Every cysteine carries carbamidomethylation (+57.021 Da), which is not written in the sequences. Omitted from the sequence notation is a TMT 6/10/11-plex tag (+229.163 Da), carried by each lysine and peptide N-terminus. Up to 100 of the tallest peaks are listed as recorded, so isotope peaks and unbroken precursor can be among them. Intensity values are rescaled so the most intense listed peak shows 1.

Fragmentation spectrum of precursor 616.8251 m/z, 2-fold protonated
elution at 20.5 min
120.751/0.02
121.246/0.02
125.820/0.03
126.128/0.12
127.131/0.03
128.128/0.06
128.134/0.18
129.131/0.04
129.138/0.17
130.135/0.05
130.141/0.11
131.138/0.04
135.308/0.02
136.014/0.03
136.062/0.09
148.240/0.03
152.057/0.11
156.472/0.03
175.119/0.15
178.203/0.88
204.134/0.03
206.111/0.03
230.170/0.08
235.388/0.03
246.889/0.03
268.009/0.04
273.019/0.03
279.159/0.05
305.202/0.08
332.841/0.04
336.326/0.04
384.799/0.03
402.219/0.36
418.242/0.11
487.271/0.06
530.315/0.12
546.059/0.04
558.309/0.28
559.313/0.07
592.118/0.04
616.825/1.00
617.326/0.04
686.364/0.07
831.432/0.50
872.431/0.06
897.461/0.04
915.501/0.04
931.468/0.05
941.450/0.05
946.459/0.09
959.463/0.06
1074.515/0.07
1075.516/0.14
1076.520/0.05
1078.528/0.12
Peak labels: y1 +R = 175.119, y4 +GSV = 418.242, y8 = 831.432, y9 +N[Deamidated] = 946.459, b2 +GN[Deamidated] = 402.219, b4 +GV = 558.309, b5 +Q = 686.364, b7 +EG = 872.431, b8 +S = 959.463, b8-H2O = 941.450, a4 = 530.315, a8 = 931.468, parent^2+ = 616.825, intact tag = 230.170, reporter = 126.128, reporter = 127.131, reporter = 128.128, reporter = 128.134, reporter = 129.131, reporter = 129.138, reporter = 130.135, reporter = 130.141, reporter = 131.138, b4 13C = 559.313, parent^2+ 13C = 617.326
Proposed sequence: GN[Deamidated]GVQEGSVR
Conf.: 99%
Modified residues: deamidation on N2 | Mass error: -0.3 ppm | Matched intensity: 63% | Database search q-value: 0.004 | Precursor neutral mass: 1231.636 Da

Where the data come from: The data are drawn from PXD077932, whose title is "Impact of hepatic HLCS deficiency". The sample originates from Mus musculus. Sample details: run type: fraction series; material: liver; genotype: Hlcs floxed; time: 24 h fasted; tmt mix: eGFP-injected control and iCre-injected Hlcs liver knockout; fraction: 19. Digested with trypsin. These are HCD spectra acquired on Orbitrap Fusion Lumos.